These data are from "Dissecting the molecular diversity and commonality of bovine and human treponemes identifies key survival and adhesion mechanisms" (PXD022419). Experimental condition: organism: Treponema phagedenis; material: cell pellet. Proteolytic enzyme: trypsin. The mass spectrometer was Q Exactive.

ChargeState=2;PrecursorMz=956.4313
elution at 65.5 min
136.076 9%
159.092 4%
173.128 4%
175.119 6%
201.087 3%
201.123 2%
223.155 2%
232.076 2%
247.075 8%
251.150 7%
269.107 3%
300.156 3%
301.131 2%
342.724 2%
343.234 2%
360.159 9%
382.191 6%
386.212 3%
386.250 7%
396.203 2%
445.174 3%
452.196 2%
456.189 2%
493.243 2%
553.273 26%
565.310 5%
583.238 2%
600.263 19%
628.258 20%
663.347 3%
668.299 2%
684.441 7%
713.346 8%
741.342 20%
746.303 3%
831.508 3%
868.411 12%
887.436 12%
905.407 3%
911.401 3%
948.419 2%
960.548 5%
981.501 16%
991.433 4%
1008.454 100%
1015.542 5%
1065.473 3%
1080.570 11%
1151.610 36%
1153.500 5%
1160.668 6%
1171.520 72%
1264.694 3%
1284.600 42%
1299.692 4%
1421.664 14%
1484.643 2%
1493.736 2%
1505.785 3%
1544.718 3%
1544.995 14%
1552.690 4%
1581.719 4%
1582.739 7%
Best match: MDIMHLYPGWDYNTR, 99%
Modified residues: none
Elemental formula: C86H122N22O24S2
Theoretical neutral mass: 1910.8444 Da
Mass error: +1.9 ppm
Share of listed intensity explained: 65%
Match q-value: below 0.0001
Protein: Efflux ABC transporter, permease protein (FUT82_12180, A0A0B7GW77)
Protein positions: 56-70
Neutral mass: 1910.848 Da
Ion assignments:
136.076 9% Imm-Y
159.092 4% Imm-W
173.128 4% ?
175.119 6% y1+
201.087 3% ?
201.123 2% ?
223.155 2% internal HL-CO
232.076 2% ?
247.075 8% b2+
251.150 7% internal HL
269.107 3% internal MH
300.156 3% ?
301.131 2% ?
342.724 2% ?
343.234 2% ?
360.159 9% b3+
382.191 6% internal IMH
386.212 3% ?
386.250 7% ?
396.203 2% ?
445.174 3% ?
452.196 2% ?
456.189 2% internal PGWD
493.243 2% ?
553.273 26% y4+
565.310 5% ?
583.238 2% ?
600.263 19% a5+
628.258 20% b5+
663.347 3% ?
668.299 2% y5+
684.441 7% ?
713.346 8% a6+
741.342 20% b6+
746.303 3% ?
831.508 3% ?
868.411 12% ?
887.436 12% ?
905.407 3% ?
911.401 3% y7+
948.419 2% ?
960.548 5% ?
981.501 16% ?
991.433 4% y8-NH3+
1008.454 100% y8+
1015.542 5% ?
1065.473 3% ?
1080.570 11% ?
1151.610 36% ?
1153.500 5% y9-H2O+
1160.668 6% ?
1171.520 72% y9+
1264.694 3% ?
1284.600 42% y10+
1299.692 4% ?
1421.664 14% y11+
1484.643 2% ?
1493.736 2% ?
1505.785 3% ?
1544.718 3% ?
1544.995 14% ?
1552.690 4% y12+
1581.719 4% ?
1582.739 7% ?